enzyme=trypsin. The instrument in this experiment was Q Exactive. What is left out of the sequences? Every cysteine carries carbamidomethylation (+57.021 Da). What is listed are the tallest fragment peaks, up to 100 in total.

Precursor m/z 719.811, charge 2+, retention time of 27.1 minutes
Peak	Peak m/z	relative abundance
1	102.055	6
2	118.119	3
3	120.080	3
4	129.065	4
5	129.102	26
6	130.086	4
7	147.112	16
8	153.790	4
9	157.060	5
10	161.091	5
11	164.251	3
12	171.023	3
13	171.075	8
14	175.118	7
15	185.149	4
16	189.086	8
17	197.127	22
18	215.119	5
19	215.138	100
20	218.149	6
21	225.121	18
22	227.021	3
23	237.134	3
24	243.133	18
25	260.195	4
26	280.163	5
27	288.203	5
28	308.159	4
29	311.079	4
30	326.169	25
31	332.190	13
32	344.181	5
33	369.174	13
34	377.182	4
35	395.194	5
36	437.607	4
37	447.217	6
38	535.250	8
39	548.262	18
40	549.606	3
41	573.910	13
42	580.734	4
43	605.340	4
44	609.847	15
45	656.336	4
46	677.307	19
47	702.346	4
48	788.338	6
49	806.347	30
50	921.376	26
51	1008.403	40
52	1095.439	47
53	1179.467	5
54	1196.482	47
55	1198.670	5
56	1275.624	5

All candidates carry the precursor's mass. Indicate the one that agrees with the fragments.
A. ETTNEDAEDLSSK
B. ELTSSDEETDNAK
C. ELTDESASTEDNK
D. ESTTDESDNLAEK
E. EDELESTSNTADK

B

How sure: 0.99
Annotated peaks: 102.055 -> a1; 129.102 -> y1-H2O; 130.086 -> y1-NH3; 147.112 -> y1; 161.091 -> internal TS-CO; 171.075 -> internal TS-H2O; 189.086 -> internal TS; 215.138 -> a2; 218.149 -> y2; 225.121 -> b2-H2O; 243.133 -> b2; 326.169 -> b3-H2O; 332.190 -> y3; 344.181 -> b3; 447.217 -> y4; 548.262 -> y5; 677.307 -> y6; 788.338 -> y7-H2O; 806.347 -> y7; 921.376 -> y8; 1008.403 -> y9; 1095.439 -> y10; 1179.467 -> y11-NH3; 1196.482 -> y11